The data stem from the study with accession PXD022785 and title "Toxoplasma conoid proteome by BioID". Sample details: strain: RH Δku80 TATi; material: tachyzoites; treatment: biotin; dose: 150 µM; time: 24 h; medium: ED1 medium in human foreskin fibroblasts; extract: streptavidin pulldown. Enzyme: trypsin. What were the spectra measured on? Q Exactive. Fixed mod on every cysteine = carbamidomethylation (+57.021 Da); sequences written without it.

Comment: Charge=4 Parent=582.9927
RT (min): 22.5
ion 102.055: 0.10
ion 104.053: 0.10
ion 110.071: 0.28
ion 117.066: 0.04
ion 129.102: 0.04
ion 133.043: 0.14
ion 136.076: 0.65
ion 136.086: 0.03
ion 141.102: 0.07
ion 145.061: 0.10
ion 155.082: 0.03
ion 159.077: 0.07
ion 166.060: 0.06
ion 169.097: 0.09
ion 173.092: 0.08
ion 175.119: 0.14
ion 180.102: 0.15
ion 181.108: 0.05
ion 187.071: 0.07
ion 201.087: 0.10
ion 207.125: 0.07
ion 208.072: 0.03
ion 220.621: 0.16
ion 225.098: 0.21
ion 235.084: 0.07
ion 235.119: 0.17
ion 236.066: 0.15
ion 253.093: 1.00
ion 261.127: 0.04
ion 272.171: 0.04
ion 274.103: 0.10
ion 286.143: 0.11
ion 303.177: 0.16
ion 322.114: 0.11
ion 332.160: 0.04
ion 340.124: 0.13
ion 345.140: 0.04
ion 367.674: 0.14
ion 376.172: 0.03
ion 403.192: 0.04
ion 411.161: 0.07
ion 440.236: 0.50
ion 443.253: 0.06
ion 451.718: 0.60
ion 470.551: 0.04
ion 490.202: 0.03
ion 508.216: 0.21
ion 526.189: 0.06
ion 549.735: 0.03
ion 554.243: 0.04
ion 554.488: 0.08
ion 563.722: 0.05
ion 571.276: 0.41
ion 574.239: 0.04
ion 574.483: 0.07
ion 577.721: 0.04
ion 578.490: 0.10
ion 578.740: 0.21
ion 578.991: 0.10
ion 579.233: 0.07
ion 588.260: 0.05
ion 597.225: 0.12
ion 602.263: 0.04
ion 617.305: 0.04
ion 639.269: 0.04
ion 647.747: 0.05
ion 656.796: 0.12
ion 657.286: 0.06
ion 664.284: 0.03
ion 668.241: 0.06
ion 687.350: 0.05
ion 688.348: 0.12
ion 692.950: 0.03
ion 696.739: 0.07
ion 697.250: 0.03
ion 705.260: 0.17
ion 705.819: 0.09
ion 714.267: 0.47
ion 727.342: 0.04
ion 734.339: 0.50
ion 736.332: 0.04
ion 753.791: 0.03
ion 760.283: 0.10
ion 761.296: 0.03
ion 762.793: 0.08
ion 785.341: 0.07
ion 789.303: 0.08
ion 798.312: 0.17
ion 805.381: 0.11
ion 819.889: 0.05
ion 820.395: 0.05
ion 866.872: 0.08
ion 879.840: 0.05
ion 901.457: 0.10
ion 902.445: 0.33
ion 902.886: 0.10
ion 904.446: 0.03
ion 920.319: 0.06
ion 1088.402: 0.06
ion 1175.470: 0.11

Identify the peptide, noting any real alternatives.
1. DHSGEAYCPHSADPAYMHQR | almost certain, 99%

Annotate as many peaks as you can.
102.055 = E immonium, 104.053 = M immonium, 110.071 = H immonium, 117.066 = int SG-CO, 133.043 = C(cam) immonium, 136.076 = Y immonium, 141.102 = int PA-CO, 145.061 = int SG, 159.077 = int SA, 169.097 = int PA, 173.092 = int EA-CO, 175.119 = y1, 187.071 = int GE, 201.087 = int EA, 207.125 = int PH-CO, 220.621 = y3^2, 225.098 = a2, 235.084 = b2-H2O, 235.119 = int PH, 253.093 = b2, 274.103 = int SGE, 286.143 = y4^2, 303.177 = y2, 322.114 = b3-H2O, 332.160 = int PAY, 340.124 = b3, 345.140 = int SGEA, 367.674 = y5^2, 403.192 = y6^2, 411.161 = int HSGE, 440.236 = y3, 451.718 = y7^2, 470.551 = y12^3, 508.216 = int PHSAD, 526.189 = b5, 571.276 = y4, 577.721 = b10^2, 578.490 = p-H2O^4, 578.740 = p-NH3^4, 578.991 = p-NH3^4 iso1, 588.260 = y10^2, 597.225 = b6, 647.747 = b12-H2O^2, 656.796 = y11^2, 705.260 = b13-H2O^2, 714.267 = b13^2, 734.339 = y5, 753.791 = b14-H2O^2, 760.283 = b7, 762.793 = b14^2, 785.341 = y13^2, 789.303 = b15-H2O^2, 798.312 = b15^2, 805.381 = y6, 866.872 = y14^2, 879.840 = b16^2, 920.319 = b8

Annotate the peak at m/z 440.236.
The peak at m/z 440.236 is the ion y3, which here means the last 3 residues (HQR), charge 1+.

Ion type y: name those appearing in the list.
y1, y2, y3, y4, y5, y6, y7, y10, y11, y12, y13 and y14.

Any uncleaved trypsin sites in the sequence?
Missed cleavages: none.